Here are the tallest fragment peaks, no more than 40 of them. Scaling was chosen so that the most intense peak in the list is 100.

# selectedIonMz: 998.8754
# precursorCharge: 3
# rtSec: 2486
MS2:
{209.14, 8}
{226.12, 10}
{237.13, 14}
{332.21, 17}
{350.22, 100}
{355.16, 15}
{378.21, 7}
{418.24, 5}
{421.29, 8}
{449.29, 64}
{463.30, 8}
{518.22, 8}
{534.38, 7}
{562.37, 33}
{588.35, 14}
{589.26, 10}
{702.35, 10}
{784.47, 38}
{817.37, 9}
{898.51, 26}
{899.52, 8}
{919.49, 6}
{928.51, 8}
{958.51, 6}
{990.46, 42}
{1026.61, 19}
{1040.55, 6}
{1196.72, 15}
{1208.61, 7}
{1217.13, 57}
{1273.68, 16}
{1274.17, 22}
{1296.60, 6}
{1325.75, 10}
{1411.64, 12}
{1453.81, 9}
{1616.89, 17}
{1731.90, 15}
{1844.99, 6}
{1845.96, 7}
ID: VLHVIPQEYAIDYQEGIKNPVGLSGVR - 0.99
Modifications: none
Chemical formula: C136H216N36O40
Monoisotopic mass: 2993.5975 Da
Intensity explained: 82%
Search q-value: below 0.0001
Neutral mass: 2993.604 Da
Identified fragments: y(4) 418.24, y(6) 588.35, y(8) 784.47, y(9) 898.51, y(10) 1026.61, y(12) 1196.72, y(13) 1325.75, y(14) 1453.81, y(15) 1616.89, y(16) 1731.90, y(17) 1844.99, y(18)^2 958.51, y(22)^2 1217.13, y(23)^2 1273.68, b(3) 350.22, b(4) 449.29, b(5) 562.37, y(22)-17^2 1208.61, b(3)-18 332.21, b(18)-17^2 1040.55, a(4) 421.29, a(5) 534.38, int HV-28 209.14, int PQ 226.12, int HV 237.13, int PQE 355.16, int LHVI 463.30, int PQEY 518.22, int PQEYA 589.26, int PQEYAI 702.35

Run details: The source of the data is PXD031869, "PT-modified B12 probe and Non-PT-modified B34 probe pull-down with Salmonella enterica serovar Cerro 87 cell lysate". Organism(s): Salmonella enterica subsp. enterica serovar Cerro. The sample: strain: Cerro 87; material: cell lysate pull-down; medium: LB; treatment: PT-modified DNA probe B12 pull-down. Peptides were generated by digestion with trypsin. Spectra from Q Exactive.